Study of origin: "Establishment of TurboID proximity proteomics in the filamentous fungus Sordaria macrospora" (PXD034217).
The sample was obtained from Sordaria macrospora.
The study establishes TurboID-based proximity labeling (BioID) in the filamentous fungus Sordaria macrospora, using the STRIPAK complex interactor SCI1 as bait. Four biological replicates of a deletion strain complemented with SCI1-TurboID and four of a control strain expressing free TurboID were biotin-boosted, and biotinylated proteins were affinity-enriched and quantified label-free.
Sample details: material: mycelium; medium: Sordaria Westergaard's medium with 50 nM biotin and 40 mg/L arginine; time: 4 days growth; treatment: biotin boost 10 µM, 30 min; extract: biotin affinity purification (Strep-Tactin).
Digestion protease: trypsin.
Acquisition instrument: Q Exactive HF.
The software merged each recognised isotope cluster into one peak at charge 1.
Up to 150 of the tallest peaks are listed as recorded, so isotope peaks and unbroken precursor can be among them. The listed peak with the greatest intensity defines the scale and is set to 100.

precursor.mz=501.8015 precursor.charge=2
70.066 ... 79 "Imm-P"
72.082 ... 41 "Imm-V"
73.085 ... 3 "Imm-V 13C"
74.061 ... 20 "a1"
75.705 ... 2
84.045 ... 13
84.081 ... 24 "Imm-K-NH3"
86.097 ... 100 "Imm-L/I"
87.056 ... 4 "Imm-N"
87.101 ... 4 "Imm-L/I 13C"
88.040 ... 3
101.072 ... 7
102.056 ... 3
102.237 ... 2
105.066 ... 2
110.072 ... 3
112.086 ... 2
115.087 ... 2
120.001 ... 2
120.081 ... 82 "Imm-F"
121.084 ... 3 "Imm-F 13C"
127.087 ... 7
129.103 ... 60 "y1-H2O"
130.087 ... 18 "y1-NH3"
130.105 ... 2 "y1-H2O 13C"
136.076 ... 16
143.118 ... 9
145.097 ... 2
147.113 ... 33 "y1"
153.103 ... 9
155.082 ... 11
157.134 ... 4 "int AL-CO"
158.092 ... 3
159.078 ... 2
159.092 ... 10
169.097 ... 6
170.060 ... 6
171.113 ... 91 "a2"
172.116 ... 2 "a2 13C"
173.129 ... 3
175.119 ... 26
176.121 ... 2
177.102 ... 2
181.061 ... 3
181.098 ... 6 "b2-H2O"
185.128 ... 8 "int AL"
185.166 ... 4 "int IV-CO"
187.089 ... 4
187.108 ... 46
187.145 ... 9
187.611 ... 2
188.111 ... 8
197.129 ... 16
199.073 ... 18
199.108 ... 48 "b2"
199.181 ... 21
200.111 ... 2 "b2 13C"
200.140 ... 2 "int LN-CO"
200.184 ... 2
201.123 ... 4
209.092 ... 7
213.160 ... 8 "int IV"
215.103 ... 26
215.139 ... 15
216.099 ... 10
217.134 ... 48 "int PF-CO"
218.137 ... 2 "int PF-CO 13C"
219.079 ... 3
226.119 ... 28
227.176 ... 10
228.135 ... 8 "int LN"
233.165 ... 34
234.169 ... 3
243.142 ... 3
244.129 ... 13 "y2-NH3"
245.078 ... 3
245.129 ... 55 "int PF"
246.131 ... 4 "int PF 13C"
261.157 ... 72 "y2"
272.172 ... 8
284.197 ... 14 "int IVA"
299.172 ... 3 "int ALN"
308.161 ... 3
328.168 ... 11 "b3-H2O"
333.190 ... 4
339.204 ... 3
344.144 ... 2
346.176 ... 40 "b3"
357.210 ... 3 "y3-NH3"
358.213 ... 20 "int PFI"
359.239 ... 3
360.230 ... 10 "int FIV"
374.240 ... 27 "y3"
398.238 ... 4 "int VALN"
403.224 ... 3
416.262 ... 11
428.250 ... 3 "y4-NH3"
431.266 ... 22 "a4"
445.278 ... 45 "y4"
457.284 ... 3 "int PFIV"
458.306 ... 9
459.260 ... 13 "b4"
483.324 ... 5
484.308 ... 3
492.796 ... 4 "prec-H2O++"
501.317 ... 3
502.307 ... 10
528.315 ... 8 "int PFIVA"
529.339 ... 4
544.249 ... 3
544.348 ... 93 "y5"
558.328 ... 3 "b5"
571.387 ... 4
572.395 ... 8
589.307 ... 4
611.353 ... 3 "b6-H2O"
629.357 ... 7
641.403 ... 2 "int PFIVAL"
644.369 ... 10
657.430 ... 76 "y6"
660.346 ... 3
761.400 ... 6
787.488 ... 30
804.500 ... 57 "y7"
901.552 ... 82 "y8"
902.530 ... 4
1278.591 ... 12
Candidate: TPFIVALNK
Match confidence: 0.99
Competing matches: n/a
Chemical formula: C48H79N11O12; Calculated mass: 1001.5910 Da; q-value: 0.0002; Order not shown by the fragments: none